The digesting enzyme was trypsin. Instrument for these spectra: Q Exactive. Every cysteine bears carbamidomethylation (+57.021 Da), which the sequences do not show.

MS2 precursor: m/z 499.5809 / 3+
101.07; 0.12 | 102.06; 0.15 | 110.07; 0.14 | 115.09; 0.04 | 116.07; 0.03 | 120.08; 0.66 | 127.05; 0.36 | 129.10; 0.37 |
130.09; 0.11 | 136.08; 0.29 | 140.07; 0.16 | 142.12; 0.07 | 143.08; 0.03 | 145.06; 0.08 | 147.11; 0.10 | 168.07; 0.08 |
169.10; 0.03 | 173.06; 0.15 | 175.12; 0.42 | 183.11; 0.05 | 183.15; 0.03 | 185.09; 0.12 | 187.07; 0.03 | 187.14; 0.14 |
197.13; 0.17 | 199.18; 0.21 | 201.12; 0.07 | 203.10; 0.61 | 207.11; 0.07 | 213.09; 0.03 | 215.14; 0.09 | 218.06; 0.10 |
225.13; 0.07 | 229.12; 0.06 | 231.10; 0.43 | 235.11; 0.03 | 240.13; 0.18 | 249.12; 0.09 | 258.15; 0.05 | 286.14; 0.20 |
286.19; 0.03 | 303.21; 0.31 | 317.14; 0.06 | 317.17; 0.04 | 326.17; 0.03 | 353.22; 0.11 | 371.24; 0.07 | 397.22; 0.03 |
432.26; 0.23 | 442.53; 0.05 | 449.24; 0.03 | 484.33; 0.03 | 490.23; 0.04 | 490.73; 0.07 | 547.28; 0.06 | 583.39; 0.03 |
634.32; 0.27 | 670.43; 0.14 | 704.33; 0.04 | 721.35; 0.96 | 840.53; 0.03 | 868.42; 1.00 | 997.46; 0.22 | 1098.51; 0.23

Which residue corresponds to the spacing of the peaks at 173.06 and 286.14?
The step is 113.08; leucine or isoleucine (L/I) has residue mass 113.08 and matches it.

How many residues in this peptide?
Number of residues: 13.

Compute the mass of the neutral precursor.
(m/z − 1.00728) × 3 = 1495.721 Da.

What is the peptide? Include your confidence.
GDLITEFSSDEKR
ID confidence: secure, 99%

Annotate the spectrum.
175.12 -> y1; 303.21 -> y2; 432.26 -> y3; 547.28 -> y4; 634.32 -> y5; 721.35 -> y6; 868.42 -> y7; 997.46 -> y8; 1098.51 -> y9; 173.06 -> b2; 286.14 -> b3; 286.19 -> y2-NH3; 704.33 -> y6-NH3; 490.23 -> y8-H2O++; 145.06 -> a2; 258.15 -> a3; 187.14 -> internal IT-CO; 197.13 -> internal IT-H2O; 201.12 -> internal DL-CO; 203.10 -> internal TE-CO; 207.11 -> internal FS-CO; 213.09 -> internal TE-H2O; 215.14 -> internal IT; 229.12 -> internal DL; 231.10 -> internal TE; 235.11 -> internal FS; 102.06 -> imm. E; 120.08 -> imm. F

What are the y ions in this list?
y1, y2, y3, y4, y5, y6, y7, y8 and y9.

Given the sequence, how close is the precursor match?
The mass error is +3.6 ppm, as the calculated m/z is 499.5791.

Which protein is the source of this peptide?
peptidoglycan glycosyltransferase (FUT82_07635, A0AAE6ITC4, Treponema phagedenis), residues 56 to 68 (other genes whose proteins hold it: 1).